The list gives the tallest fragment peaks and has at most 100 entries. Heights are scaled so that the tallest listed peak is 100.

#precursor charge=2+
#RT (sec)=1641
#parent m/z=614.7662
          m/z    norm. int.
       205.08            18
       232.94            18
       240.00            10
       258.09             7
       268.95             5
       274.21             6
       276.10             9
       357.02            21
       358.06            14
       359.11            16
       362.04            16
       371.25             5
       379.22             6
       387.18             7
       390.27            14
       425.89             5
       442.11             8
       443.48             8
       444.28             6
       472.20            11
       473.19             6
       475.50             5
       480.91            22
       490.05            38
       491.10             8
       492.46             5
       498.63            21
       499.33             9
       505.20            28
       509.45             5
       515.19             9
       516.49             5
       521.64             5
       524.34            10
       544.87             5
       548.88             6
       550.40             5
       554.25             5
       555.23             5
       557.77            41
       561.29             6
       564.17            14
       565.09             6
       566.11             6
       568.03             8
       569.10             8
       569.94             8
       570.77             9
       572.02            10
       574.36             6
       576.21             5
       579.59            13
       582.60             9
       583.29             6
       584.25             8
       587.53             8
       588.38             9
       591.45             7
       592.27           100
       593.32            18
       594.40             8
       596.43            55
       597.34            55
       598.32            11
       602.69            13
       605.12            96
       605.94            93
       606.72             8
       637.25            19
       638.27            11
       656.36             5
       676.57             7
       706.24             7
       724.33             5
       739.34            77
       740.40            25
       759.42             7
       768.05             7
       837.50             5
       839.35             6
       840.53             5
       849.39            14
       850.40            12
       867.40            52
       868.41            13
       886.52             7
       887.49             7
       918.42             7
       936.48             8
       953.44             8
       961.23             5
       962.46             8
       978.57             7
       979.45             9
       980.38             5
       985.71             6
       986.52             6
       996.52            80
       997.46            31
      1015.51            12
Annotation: 592.27 is y5, 996.52 is y8, 739.34 is y6, 867.40 is y7, 490.05 is b4, 997.46 is y8+i, 505.20 is y4, 740.40 is y6+i, 637.25 is b5, 205.08 is a2, 232.94 is b2, 593.32 is y5+i, 362.04 is b3, 849.39 is y7-H2O, 390.27 is y3, 868.41 is y7+i, 472.20 is b4-H2O, 276.10 is y2, 979.45 is y8-NH3, 953.44 is b8, 491.10 is b4+i, 706.24 is b6-H2O, 258.09 is y2-H2O, 839.35 is b7, 724.33 is b6, 980.38 is y8-NH3+i
Shortlist:
#1 TMEQFSDNTR (0.99)
Modifications: none | Elemental formula: C49H77N15O20S | Error: -0.9 ppm | Matched intensity: 41% | Bonds covered: 7 of 9 | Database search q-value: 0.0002 | From protein: Replication factor C small subunit (rfcS, A0A558FSZ8) | Residues: 134-143

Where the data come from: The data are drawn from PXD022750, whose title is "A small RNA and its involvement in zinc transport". The biological source of the sample is Haloferax volcanii. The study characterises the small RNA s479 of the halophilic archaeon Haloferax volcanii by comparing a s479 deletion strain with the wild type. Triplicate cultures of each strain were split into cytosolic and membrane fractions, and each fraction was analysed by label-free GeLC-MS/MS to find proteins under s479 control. Sample conditions: strain: H66; genotype: wild type; material: cells; extract: cytosolic fraction; medium: Hv-Ca medium with uracil; time: exponential phase (OD650 0.6-0.74). Proteolytic enzyme: trypsin. Note that the data were acquired on LTQ Orbitrap Velos with CID fragmentation. MS2 resolution: low (0.5 m/z tolerance).